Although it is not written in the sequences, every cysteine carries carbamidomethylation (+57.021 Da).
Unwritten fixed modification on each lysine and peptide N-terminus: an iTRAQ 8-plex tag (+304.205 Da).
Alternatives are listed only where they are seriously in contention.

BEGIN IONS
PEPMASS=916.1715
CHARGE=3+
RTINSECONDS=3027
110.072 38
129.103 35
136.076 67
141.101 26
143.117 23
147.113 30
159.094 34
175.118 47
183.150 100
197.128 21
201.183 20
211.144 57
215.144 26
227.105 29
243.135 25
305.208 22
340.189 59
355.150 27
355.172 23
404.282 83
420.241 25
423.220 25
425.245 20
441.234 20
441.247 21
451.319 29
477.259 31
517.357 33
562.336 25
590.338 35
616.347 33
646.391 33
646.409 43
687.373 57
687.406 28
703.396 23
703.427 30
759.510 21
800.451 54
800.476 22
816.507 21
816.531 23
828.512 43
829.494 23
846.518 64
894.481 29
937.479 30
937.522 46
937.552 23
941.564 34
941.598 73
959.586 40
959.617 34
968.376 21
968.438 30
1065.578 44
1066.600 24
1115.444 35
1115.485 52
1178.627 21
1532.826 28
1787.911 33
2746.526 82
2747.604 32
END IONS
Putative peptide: VLELSIPASPEQIQHLAGAIAER [0.90]
PTMs: only the fixed ones; Formula: C115[13C]7H204N33[15N]O37; Precursor error: -14.7 ppm; Share of listed intensity explained: 38%; Bond coverage: 12 of 22; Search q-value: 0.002; Protein: Laminin subunit beta 2 (LAMB2, A0ABI8ASV9); Location: 1543-1565; Species: Felis catus; Stretches of unproven order: L4-S5, P7-S9, P10-I13, G18-E22
Identified fragments: {"y1": 175.118, "y6": 616.347, "y7": 687.373, "y8": 800.451, "y9": 937.522, "y10": 1065.578, "y14": 1532.826, "y17": 1787.911, "y17(2+)": 894.481, "b1": 404.282, "b2": 517.357, "b3": 646.409, "b5": 846.518, "b6": 959.617, "b5-H2O": 828.512, "b6-H2O": 941.598, "precursor": 2746.526, "imm H": 110.072}

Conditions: Sampled organism(s): Felis catus. Sample conditions: time: 7 days post-infection. Cleaved with trypsin. MS instrument: TripleTOF 5600.